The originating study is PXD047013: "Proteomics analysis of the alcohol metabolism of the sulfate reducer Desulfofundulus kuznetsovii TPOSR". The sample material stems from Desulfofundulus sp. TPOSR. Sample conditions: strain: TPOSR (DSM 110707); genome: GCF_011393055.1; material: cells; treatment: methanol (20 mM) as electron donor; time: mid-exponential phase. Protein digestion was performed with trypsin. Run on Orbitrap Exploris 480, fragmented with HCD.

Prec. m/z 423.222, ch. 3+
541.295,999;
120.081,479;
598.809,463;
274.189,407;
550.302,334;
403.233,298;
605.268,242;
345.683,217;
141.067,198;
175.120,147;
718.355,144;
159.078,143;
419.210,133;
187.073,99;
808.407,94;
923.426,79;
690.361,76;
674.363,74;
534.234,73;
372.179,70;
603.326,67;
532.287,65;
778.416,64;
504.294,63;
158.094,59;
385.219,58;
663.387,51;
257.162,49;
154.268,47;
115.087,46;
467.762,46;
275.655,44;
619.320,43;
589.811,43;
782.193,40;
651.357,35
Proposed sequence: ADFRDIFEVR, 0.99
Mods: none
Matched intensity: 81%
Backbone bonds with an ion: 9 of 9
Protein match: Glycogen debranching enzyme (Alpha-1,6-glucosidase) (SAMN02745219_02885, A0A1M6KH31)
Order not shown by the fragments: none
Ion assignments: 175.120 = y1 +R, 274.189 = y2 +V, 403.233 = y3 +E, 550.302 = y4 +F, 275.655 = y4++, 663.387 = y5 +I, 778.416 = y6 +D, 467.762 = y7++ +R, 541.295 = y8++ +F, 598.809 = y9++ +D, 187.073 = b2 +AD, 605.268 = b5 +FRD, 718.355 = b6 +I, 158.094 = y1-NH3, 257.162 = y2-NH3, 385.219 = y3-H2O, 532.287 = y4-H2O, 589.811 = y9-H2O++, 159.078 = a2, 690.361 = a6, 419.210 = DFR internal, 534.234 = DFRD internal, 120.081 = immonium F